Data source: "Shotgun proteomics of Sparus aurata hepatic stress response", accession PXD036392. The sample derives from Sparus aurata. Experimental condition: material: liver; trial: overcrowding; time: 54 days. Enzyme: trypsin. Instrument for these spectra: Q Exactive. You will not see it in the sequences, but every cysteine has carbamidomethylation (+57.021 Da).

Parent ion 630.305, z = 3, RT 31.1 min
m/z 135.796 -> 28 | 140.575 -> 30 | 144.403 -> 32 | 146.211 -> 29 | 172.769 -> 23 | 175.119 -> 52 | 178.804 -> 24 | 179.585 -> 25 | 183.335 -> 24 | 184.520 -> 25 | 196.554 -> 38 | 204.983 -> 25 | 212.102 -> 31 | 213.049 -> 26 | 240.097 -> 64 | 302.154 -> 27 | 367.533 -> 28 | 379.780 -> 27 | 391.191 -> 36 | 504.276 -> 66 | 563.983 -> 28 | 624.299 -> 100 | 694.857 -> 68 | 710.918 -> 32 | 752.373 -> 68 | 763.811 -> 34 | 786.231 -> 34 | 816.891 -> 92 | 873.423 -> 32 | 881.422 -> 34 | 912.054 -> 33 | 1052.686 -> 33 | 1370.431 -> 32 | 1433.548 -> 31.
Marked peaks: y1 = 175.119, y3 = 391.191, y4 = 504.276, y11²⁺ = 694.857, y12²⁺ = 752.373, y13²⁺ = 816.891, b2-NH3 = 240.097, parent-H2O³⁺ = 624.299
Sequence: QQEDQTEREQLISER
Certainty: 90%
Competing matches: n/a
Mods: none | Monoisotopic mass: 1887.8922 Da | Share of listed intensity explained: 42% | Bonds covered: 6 of 14 | Protein's organism: Sparus aurata | Residues whose order the peaks leave open: Q5-L11, S13-E14